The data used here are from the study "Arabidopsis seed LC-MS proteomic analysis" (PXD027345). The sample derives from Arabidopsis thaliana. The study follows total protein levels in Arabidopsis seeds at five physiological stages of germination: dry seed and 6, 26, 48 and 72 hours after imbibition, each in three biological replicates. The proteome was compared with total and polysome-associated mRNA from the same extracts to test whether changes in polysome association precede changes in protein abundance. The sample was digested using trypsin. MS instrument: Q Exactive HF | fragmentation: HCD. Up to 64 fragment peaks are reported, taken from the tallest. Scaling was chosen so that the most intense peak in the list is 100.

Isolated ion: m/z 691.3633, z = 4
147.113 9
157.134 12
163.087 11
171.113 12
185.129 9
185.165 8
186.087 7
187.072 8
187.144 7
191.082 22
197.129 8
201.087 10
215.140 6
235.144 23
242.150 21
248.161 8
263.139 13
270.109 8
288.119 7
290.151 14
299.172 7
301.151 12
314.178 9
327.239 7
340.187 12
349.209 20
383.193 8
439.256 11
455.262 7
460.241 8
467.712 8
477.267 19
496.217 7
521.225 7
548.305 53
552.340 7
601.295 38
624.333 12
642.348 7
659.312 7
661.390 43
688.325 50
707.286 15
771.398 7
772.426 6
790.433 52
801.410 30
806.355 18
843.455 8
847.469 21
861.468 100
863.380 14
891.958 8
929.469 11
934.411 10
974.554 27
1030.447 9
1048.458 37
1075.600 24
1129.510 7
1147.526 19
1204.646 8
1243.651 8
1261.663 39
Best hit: YVEEEGVGAGGVLGAIGETIAEIAQTTK (99%)
PTMs: none
Calculated monoisotopic mass: 2761.4022 Da
Precursor mass error: +7.9 ppm
Explained intensity: 70%
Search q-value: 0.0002
Neutral mass: 2761.424 Da
Order not fixed by the main ion series: Y1-V2, E5-G6, L13-I16
Ion assignments:
147.113: y1
157.134: internal AI-CO
171.113: internal LG
185.129: internal AI
186.087: internal GAG
187.072: internal EG
187.144: internal TI-CO
197.129: internal TI-H2O
201.087: internal AE
215.140: internal TI
235.144: a2
242.150: internal LGA
248.161: y2
263.139: b2
270.109: internal GET-H2O
288.119: internal GET
299.172: internal GAIG
301.151: internal AQT
349.209: y3
460.241: y4-NH3
477.267: y4
521.225: b4
548.305: y5
661.390: y6
707.286: b6
772.426: y7-H2O
790.433: y7
806.355: b7
843.455: y8-H2O
861.468: y8
863.380: b8
934.411: b9
974.554: y9
1030.447: b11-H2O
1048.458: b11
1075.600: y10
1129.510: b12-H2O
1147.526: b12
1204.646: y11
1243.651: y12-H2O
1261.663: y12